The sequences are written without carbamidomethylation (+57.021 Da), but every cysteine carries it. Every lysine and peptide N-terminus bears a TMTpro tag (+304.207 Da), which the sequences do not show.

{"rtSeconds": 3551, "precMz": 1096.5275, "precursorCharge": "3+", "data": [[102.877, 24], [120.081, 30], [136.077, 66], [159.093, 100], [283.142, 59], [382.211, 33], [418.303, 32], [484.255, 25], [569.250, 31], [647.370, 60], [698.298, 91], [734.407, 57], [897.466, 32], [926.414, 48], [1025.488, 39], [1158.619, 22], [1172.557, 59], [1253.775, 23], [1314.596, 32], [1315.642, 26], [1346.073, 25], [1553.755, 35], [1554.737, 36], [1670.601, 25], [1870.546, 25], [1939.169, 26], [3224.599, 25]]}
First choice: LNDSYSCLGWFSPGQVFVLDEYCAR
How sure: 90%
Alternative assignments: none found
Elemental formula: C142[13C]7H216N34[15N]2O44S2
Calculated monoisotopic mass: 3286.5388 Da
Backbone bonds with an ion: 10 of 24
Precursor neutral mass: 3286.561 Da
Order taken from the database: N2-D3, S6-S12, P13-V16, L19-D20, Y22-R25
Peak assignments:
120.081 → F immonium
136.077 → Y immonium
159.093 → W immonium
283.142 → internal-PGQ
382.211 → internal-PGQV
418.303 → b1
569.250 → y4
647.370 → b3
698.298 → y5
734.407 → b4
897.466 → b5
926.414 → y7
1025.488 → y8
1172.557 → y9
1553.755 → y13

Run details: Sample: Mus musculus. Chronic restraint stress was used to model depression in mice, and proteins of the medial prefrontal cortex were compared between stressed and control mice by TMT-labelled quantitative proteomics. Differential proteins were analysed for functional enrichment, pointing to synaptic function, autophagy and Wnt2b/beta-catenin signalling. Conditions of this sample: material: medial prefrontal cortex. Proteins were cut into peptides with trypsin. Instrument for these spectra: Orbitrap Fusion Lumos.